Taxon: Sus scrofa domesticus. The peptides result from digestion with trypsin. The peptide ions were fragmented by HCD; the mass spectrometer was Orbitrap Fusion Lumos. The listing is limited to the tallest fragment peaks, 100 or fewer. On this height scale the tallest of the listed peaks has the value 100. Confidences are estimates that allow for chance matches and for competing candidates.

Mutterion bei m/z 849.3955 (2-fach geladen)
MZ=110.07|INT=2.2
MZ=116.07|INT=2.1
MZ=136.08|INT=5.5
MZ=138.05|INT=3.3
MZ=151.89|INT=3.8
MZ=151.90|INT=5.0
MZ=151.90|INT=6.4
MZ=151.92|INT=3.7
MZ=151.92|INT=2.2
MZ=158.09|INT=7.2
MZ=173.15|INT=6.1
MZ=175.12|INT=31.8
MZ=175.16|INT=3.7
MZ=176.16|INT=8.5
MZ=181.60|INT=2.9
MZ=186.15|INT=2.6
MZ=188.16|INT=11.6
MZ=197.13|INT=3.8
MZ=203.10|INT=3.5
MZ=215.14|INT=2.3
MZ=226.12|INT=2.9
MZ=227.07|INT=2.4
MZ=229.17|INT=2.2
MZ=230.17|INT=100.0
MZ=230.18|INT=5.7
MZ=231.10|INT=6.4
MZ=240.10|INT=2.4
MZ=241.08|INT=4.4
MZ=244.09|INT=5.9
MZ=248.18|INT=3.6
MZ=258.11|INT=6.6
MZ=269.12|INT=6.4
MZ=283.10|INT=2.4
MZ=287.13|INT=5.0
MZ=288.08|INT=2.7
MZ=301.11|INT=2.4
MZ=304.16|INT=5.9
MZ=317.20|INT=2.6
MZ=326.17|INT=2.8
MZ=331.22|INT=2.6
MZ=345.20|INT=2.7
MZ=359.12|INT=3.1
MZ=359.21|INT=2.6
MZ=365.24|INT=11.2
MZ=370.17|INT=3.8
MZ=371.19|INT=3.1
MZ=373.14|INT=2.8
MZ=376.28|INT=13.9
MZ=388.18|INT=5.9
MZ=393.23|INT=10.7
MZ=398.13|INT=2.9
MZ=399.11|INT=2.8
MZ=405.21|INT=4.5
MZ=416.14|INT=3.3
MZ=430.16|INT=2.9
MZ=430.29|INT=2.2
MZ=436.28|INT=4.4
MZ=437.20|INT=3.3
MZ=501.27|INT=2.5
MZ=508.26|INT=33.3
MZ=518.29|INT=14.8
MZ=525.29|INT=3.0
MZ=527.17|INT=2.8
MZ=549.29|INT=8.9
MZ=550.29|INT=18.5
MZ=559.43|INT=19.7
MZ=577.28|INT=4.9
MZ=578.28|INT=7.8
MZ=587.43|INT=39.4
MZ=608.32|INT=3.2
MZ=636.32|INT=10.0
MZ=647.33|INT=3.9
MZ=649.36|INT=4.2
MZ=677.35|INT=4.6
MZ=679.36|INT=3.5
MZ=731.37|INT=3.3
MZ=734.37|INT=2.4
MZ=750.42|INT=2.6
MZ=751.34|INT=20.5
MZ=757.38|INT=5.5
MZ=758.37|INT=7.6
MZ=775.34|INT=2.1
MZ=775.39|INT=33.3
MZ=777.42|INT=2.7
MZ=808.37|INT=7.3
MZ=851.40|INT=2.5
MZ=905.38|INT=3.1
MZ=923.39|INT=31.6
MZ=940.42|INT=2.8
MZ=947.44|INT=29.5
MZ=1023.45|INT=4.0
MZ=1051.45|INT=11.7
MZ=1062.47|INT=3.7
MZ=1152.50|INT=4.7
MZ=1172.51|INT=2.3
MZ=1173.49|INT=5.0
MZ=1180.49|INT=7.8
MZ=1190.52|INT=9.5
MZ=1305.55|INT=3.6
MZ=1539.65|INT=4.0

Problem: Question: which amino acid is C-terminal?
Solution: R, arginine.

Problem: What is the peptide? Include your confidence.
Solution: [TMT6plex]-YDQDGDQELTER
Confidence: 99%

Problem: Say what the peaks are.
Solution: 136.08 = Y immonium; 158.09 = y1-NH3; 175.12 = y1; 197.13 = LT-H2O internal; 203.10 = TE-CO internal; 215.14 = LT internal; 230.17 = intact tag; 231.10 = TE internal; 240.10 = QE-H2O internal; 244.09 = DQ internal; 258.11 = QE internal; 287.13 = y2-NH3; 288.08 = DGD internal; 301.11 = QDG internal; 304.16 = y2; 359.12 = DQD internal; 365.24 = a1; 371.19 = QEL internal; 373.14 = DQE internal; 388.18 = y3-NH3; 393.23 = b1; 405.21 = y3; 416.14 = DQDG internal; 430.16 = GDQE internal; 437.20 = y7-NH3^2+; 501.27 = y4-NH3; 508.26 = b2; 518.29 = y4; 608.32 = a3; 636.32 = b3; 647.33 = y5; 751.34 = b4; 757.38 = y6-H2O; 758.37 = y6-NH3; 775.39 = y6; 808.37 = b5; 905.38 = b6-H2O; 923.39 = b6; 947.44 = y8; 1023.45 = a7; 1051.45 = b7; 1062.47 = y9; 1152.50 = a8; 1172.51 = y10-H2O; 1173.49 = y10-NH3; 1180.49 = b8; 1190.52 = y10; 1305.55 = y11